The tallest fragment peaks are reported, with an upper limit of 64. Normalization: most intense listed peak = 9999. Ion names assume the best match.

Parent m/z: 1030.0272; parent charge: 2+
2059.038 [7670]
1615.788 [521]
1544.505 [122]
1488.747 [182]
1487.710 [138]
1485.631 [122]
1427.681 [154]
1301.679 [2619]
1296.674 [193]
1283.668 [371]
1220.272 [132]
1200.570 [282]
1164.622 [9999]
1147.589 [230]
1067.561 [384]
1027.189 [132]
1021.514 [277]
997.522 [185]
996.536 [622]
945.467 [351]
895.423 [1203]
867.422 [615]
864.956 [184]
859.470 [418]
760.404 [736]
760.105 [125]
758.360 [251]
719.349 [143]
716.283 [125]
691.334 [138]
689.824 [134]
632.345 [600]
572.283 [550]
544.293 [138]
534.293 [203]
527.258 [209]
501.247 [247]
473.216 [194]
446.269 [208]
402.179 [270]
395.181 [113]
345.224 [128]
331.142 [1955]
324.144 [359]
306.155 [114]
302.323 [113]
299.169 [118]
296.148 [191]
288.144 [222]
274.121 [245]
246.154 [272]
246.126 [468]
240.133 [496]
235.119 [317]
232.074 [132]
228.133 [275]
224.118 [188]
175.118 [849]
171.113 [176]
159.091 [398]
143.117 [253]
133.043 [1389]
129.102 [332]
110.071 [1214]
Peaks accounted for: no ion series assigned
Interpretation: unknown

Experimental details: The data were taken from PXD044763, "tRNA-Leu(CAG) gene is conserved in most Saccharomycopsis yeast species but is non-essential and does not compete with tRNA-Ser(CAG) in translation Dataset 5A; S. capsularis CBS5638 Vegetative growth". Organism(s): Saccharomycopsis capsularis. Conditions of this sample: strain: CBS5638; material: cells; time: 3 days (vegetative growth); medium: YPD agar. The enzyme used for digestion was trypsin. Source instrument: Q Exactive. These are deconvoluted peaks, so an ion of higher charge, the precursor included, can appear at its 1+ m/z.